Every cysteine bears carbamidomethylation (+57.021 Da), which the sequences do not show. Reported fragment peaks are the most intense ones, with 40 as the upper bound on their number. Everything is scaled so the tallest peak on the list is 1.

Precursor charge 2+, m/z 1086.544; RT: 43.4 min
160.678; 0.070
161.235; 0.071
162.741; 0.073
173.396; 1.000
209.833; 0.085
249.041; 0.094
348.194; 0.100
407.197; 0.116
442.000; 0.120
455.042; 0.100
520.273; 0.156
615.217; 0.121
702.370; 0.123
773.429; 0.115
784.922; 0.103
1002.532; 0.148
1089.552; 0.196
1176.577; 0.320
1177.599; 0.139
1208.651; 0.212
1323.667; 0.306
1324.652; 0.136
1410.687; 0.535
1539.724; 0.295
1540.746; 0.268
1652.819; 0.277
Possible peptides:
#1 LSGYVLESFSSQTAEVDALR	90%
Modifications: none | Elemental formula: C95H150N24O34 | Explained intensity: 47% | Source protein: Bacterial extracellular solute-binding protein (FEAC_02050, A0A0D8FX36) | Residues: 276-295
Fragment annotation: 1410.687 is y13, 1176.577 is y11, 1323.667 is y12, 1539.724 is y14, 1652.819 is y15, 1089.552 is y10, 520.273 is b5, 1002.532 is y9, 702.370 is y6, 773.429 is y7

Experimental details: Species of origin: Ferrimicrobium acidiphilum DSM 19497. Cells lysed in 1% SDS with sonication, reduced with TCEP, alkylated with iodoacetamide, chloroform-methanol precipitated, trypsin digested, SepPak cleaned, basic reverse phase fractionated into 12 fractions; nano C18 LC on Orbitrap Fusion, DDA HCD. Conditions of this sample: run type: fraction series; strain: DSM 19497; material: cells; fraction: basic reverse phase fraction 02. Peptides were produced with trypsin as the protease. Instrument and fragmentation method: Orbitrap Fusion, HCD.